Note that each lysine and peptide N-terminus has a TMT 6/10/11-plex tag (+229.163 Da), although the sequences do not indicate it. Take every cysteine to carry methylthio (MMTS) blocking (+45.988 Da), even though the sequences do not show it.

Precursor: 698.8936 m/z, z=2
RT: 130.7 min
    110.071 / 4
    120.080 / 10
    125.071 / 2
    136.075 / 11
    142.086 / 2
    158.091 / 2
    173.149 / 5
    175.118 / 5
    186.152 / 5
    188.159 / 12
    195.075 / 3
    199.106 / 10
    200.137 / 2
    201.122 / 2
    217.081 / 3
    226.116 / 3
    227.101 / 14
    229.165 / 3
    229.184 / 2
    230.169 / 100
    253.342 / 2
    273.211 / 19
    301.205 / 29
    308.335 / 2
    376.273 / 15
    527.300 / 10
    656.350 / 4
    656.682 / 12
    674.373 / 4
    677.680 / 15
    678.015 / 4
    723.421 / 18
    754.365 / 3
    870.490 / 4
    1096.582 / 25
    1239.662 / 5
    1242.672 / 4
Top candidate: APEFPSYK [good, 90%]
Mods: only the fixed ones; Elemental formula: C61[13C]8H103N11[15N]2O17; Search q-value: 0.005; Taxon: Rattus norvegicus; Order not fixed by the main ion series: P2-E3, P5-Y7
Fragment annotation: 120.080 is imm. F, 136.075 is imm. Y, 230.169 is intact tag, 273.211 is a1, 301.205 is b1, 376.273 is y1, 527.300 is b3, 656.350 is b4-H2O, 674.373 is b4, 723.421 is y4, 870.490 is y5, 1096.582 is y7

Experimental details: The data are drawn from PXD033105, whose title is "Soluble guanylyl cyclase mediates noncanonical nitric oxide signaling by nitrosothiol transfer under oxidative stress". The study's record names Mus musculus and Rattus norvegicus. enzyme=trypsin. MS instrument: Q Exactive HF.